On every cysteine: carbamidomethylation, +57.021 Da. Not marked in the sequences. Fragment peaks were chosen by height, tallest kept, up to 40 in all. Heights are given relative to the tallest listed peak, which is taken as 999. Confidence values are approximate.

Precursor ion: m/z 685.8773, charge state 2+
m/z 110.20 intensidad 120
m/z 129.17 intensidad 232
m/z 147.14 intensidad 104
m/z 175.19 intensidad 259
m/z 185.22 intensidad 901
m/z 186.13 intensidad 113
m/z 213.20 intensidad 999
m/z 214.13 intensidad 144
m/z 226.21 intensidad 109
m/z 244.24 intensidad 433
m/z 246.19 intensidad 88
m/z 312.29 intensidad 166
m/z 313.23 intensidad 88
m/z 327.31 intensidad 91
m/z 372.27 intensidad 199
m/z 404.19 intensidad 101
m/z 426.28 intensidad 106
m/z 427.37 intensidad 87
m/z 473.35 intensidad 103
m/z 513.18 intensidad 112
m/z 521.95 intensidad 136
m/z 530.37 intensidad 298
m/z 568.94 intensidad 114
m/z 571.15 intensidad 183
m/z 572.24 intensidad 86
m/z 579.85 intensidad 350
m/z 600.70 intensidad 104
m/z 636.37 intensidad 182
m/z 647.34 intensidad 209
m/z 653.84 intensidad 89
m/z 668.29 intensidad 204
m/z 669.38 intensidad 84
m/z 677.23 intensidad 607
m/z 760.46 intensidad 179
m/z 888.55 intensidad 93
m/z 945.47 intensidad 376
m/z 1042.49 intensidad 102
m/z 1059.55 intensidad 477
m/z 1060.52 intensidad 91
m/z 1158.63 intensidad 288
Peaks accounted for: y1 147.14; y2 244.24; y3 372.27; y5 647.34; y6 760.46; y7 888.55; y8 945.47; y8 2+ 473.35; y9 1059.55; y9 2+ 530.37; y10 1158.63; y10 2+ 579.85; y11 2+ 636.37; b2 213.20; b3 312.29; b4 426.28; y1-H2O 129.17; y2-H2O 226.21; y9-NH3 1042.49; a2 185.22; precursor-H2O 2+ 677.23; y9 M+1 1060.52
Best match: VLVNGQLCDKPK
P(correct): 99%
Also possible: nothing close
Modified residues: only the fixed ones; Mass error: +0.9 ppm; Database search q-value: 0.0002; Observed mass: 1369.740 Da; Residues whose order the peaks leave open: C8-D9

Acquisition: Species: Salmonella phage SPN3US. Experimental condition: material: cells; medium: M9CA medium with glucose. Digested with trypsin. Mass spectrometer: Orbitrap Fusion Lumos. Fragment m/z values are accurate only to about 0.5.